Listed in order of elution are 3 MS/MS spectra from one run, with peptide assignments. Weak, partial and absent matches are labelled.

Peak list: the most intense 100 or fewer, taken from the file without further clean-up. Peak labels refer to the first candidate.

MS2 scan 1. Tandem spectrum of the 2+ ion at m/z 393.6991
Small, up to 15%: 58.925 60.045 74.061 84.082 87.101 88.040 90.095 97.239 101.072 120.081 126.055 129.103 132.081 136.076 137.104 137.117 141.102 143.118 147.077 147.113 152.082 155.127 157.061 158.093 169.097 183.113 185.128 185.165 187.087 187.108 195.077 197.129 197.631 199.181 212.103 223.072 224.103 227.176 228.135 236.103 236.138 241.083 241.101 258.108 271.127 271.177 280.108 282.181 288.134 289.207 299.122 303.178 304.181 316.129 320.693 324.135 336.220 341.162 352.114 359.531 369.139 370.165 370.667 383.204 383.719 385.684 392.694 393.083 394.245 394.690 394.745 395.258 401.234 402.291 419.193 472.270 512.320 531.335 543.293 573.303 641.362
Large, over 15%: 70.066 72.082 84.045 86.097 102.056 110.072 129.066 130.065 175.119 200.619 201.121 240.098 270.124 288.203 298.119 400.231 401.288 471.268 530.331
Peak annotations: 175.119 (y1 +R); 303.178 (y3 +GA); 400.231 (y4 +P); 200.619 (y4(2+)); 471.268 (y5 +A); 236.138 (y5(2+)); 316.129 (b2 +EW); 158.093 (y1-17); 383.204 (y4-17); 298.119 (b2-18); 102.056 (a1); 288.134 (a2); 70.066 (imm(P)); 84.045 (imm(E-18)); 201.121 (y4(2+)+i); 299.122 (b2-18+i); 304.181 (y3+i); 401.234 (y4+i); 472.270 (y5+i)
Rank 1: EWAPGAR
Est. probability: 0.75
Runners-up: none found

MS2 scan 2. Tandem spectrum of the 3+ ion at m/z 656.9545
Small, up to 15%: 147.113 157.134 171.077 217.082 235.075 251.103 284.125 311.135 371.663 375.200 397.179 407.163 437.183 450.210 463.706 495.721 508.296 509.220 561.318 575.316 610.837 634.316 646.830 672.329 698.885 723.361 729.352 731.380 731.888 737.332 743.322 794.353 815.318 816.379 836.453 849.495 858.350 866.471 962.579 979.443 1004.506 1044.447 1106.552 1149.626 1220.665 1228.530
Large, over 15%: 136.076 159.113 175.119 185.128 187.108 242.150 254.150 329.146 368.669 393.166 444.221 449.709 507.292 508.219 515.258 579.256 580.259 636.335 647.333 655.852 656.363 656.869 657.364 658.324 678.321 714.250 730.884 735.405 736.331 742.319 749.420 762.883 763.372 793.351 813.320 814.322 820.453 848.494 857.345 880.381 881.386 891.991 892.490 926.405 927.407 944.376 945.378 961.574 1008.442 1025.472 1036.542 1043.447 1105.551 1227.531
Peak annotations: 175.119 (y1 +R); 437.183 (y3 +M[+15.9949]D); 508.219 (y4 +A); 579.256 (y5 +A); 742.319 (y6 +Y); 371.663 (y6(2+)); 857.345 (y7 +D); 944.376 (y8 +S); 1043.447 (y9 +V); 217.082 (b2 +TD); 714.250 (b6); 813.320 (b7 +V); 407.163 (b7(2+)); 926.405 (b8 +I); 463.706 (b8(2+)); 1025.472 (b9 +V); 1227.531 (b11 +SD); 444.221 (y4-64); 515.258 (y5-64); 678.321 (y6-64); 979.443 (y9-64); 1008.442 (b9-17); 136.076 (imm(Y)); 509.220 (y4+i); 580.259 (y5+i); 743.322 (y6+i); 814.322 (b7+i); 815.318 (b7+2i); 858.350 (y7+i); 927.407 (b8+i); 945.378 (y8+i); 1044.447 (y9+i); 1228.530 (b11+i)
Rank 1: TDMDHNVIVSDYAAM[+15.9949]DR
Est. probability: 0.99
Runners-up: none found
Protein: T-complex protein 1 subunit delta (CCT4, Q9VK69)
Species: Drosophila melanogaster
Probable co-eluting peptide: KYLTQTLLQSGPSM[+15.9949]ETR/3 at m/z 657.01, with 735.405 (b6); 736.331 (y6); 793.351 (y7); 848.494 (b7); 880.381 (y8); 961.574 (b8)

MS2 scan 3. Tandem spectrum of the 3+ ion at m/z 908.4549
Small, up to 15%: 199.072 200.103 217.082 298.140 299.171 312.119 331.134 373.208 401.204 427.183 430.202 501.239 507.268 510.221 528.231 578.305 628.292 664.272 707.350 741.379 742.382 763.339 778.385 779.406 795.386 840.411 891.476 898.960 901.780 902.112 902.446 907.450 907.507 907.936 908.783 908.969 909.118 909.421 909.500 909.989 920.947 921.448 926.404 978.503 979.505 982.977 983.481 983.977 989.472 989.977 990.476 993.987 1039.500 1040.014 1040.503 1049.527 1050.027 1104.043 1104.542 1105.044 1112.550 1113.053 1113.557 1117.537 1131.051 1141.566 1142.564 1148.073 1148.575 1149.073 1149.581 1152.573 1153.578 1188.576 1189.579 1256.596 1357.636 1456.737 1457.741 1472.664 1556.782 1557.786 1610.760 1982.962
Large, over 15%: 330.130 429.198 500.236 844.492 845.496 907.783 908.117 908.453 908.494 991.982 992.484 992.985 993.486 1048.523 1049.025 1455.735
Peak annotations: 373.208 (y3 +PEK); 1117.537 (y10); 1188.576 (y11 +A); 1455.735 (y14 +PAV); 1556.782 (y15 +T); 1982.962 (y19); 991.982 (y19(2+)); 1048.523 (y20(2+) +I); 1112.550 (y21(2+) +Q); 1148.073 (y22(2+) +A); 330.130 (b3 +[+42.0106]-ASE); 429.198 (b4 +V); 500.236 (b5 +A); 628.292 (b6 +Q); 741.379 (b7 +I); 982.977 (y19-18(2+)); 1104.043 (y21-17(2+)); 312.119 (b3-18); 401.204 (a4); 908.453 (precursor(3+)); 199.072 (internal-SE-18); 200.103 (internal-AQ); 217.082 (internal-SE); 298.140 (internal-PAE); 299.171 (internal-VAQ); 427.183 (internal-PAEE); 528.231 (internal-PAEET); 331.134 (b3+i); 430.202 (b4+i); 501.239 (b5+i); 742.382 (b7+i); 908.783 (precursor(3+)+i); 909.118 (precursor(3+)+2i); 983.481 (y19-18(2+)+i); 983.977 (y19-18(2+)+2i); 992.484 (y19(2+)+i); 992.985 (y19(2+)+2i); 993.486 (y19(2+)+3i); 1049.025 (y20(2+)+i); 1049.527 (y20(2+)+2i); 1050.027 (y20(2+)+3i); 1104.542 (y21-17(2+)+i); 1105.044 (y21-17(2+)+2i); 1113.053 (y21(2+)+i); 1113.557 (y21(2+)+2i); 1148.575 (y22(2+)+i); 1149.073 (y22(2+)+2i); 1149.581 (y22(2+)+3i); 1189.579 (y11+i); 1456.737 (y14+i); 1457.741 (y14+2i); 1557.786 (y15+i)
Rank 1: [+42.0106]-ASEVAQIPAEETPAVAAAEKSEEPEK
Est. probability: 0.90
Runners-up: none found
Protein: Failed axon connections (fax, Q95RI5)
Species: Drosophila melanogaster

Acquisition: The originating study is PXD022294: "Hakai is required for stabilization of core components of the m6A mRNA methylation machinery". The sample was sourced from Drosophila melanogaster. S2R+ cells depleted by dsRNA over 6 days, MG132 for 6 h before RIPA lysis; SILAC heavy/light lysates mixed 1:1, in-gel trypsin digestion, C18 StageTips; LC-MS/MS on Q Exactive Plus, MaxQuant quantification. Sample conditions: strain: S2R+; material: cells; silac mix: Hakai knockdown (heavy) vs lacZ control knockdown (light), forward. Proteins were digested with trypsin. Spectra from Q Exactive Plus, fragmentation method HCD.